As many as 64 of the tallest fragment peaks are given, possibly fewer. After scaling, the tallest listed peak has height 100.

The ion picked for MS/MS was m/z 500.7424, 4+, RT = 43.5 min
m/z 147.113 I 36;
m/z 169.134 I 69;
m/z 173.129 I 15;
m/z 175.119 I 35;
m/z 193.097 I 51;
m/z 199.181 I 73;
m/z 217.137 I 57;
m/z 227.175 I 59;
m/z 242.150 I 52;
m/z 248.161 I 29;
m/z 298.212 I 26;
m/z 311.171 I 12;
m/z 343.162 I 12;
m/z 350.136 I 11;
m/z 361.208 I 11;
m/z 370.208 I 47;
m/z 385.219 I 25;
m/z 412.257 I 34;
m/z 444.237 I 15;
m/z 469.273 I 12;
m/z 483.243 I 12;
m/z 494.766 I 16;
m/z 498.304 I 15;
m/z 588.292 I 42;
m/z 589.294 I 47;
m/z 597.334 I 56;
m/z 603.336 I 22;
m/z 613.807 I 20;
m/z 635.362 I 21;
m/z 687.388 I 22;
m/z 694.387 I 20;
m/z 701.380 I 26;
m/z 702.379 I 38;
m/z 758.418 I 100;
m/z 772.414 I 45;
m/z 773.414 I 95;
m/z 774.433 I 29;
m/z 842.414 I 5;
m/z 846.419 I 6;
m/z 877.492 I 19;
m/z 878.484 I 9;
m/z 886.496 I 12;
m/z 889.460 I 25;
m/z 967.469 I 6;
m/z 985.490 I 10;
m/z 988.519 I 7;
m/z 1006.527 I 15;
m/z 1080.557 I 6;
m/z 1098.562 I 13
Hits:
1) IQQVDCSGYELEHLHTK | 0.99
PTMs: none; Elemental formula: C86H134N24O29S; Theoretical neutral mass: 1998.9469 Da; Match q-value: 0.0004; Species: Mus musculus; Observed mass: 1998.940 Da
Peak annotations:
m/z 242.150: b2
m/z 370.208: b3
m/z 147.113: y1
m/z 248.161: y2
m/z 385.219: y3
m/z 635.362: y5
m/z 613.807: y10++
m/z 877.492: y7
m/z 494.766: y8-H2O++
m/z 1006.527: y8
m/z 498.304: y4
m/z 469.273: b4
m/z 343.162: internal QVD
m/z 350.136: internal GYE
m/z 988.519: y8-H2O

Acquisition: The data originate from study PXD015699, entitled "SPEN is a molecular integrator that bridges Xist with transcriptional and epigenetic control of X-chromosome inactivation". Origin (species): Mus musculus. Sample details: material: nuclear extract; extract: GFP-trap immunoprecipitate. Cleavage enzyme: trypsin. Instrument: Q Exactive HF-X (fragmentation by HCD).